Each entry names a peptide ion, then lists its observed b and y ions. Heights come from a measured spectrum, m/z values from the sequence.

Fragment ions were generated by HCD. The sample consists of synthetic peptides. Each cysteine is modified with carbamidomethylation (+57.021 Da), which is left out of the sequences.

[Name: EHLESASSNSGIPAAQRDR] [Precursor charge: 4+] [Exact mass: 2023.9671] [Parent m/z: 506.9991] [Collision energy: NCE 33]
mass,Relative intensity,assignment
407.22,1.00,y7^2
535.79,0.44,y10^2
492.27,0.40,y9^2
592.81,0.30,y11^2
175.12,0.19,y1
267.11,0.18,b2
667.30,0.16,b6
380.19,0.12,b3
596.27,0.11,b5
636.33,0.10,y12^2
271.82,0.09,y7^3
463.76,0.09,y8^2
509.24,0.08,b4
813.43,0.07,y7
679.84,0.06,y13^2
358.69,0.05,y6^2
754.34,0.04,b7
323.17,0.02,y5^2
506.25,0.02,y15^3

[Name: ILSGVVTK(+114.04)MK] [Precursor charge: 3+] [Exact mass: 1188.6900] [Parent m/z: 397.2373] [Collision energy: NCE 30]
mass,Relative intensity,assignment
621.34,1.00,y4
720.41,0.51,y5
520.29,0.42,y3
278.15,0.28,y2
227.18,0.20,b2
470.30,0.14,b5
147.11,0.12,y1
876.50,0.09,y7
963.53,0.09,y8
371.23,0.08,b4
819.48,0.05,y6
311.17,0.03,y4^2
314.21,0.03,b3
360.71,0.02,y5^2
522.30,0.02,b9^2

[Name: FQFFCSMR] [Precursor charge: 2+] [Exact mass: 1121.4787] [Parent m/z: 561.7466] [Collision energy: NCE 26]
mass,Relative intensity,assignment
847.36,1.00,y6
276.13,0.46,b2
700.29,0.26,y5
553.22,0.19,y4
423.20,0.07,b3
393.19,0.04,y3
488.21,0.04,y7^2
424.18,0.03,y6^2
975.42,0.03,y7
175.12,0.02,y1
350.65,0.01,y5^2

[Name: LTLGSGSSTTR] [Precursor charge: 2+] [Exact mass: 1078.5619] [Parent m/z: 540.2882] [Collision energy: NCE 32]
mass,Relative intensity,assignment
752.35,1.00,y8
865.44,0.69,y9
695.33,0.28,y7
215.14,0.26,b2
608.30,0.21,y6
966.49,0.14,y10
551.28,0.06,y5
433.22,0.05,y9^2
464.25,0.05,y4
175.12,0.03,y1
377.21,0.02,y3
385.24,0.01,b4

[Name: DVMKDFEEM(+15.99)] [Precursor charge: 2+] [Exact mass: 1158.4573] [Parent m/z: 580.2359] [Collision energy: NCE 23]
mass,Relative intensity,assignment
945.37,1.00,y7
166.05,0.57,y1
215.10,0.47,b2
994.42,0.40,b8
865.38,0.33,b7
814.33,0.29,y6
295.10,0.22,y2
736.33,0.12,b6
473.19,0.11,y7^2
346.14,0.07,b3
686.23,0.07,y5
589.27,0.06,b5
424.14,0.05,y3
474.24,0.03,b4
497.71,0.02,b8^2
522.72,0.02,y8^2

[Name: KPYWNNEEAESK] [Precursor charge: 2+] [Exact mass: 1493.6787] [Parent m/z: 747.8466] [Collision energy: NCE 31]
mass,Relative intensity,assignment
234.14,1.00,y2
1106.47,0.35,y9
226.15,0.34,b2
683.80,0.32,y11^2
1366.59,0.31,y11
147.11,0.28,y1
434.22,0.26,y4
920.40,0.25,y8
1269.54,0.25,y10
1261.55,0.20,b10
389.22,0.15,b3
1061.47,0.14,b8
563.27,0.13,y5
1132.51,0.13,b9
363.19,0.12,y3
806.35,0.12,y7
575.30,0.10,b4
932.43,0.09,b7
1348.58,0.09,b11
692.31,0.07,y6
803.38,0.04,b6
466.72,0.03,b7^2
531.24,0.03,b8^2
674.79,0.03,b11^2
689.34,0.03,b5
566.76,0.02,b9^2
635.27,0.02,y10^2
553.74,0.01,y9^2
631.28,0.01,b10^2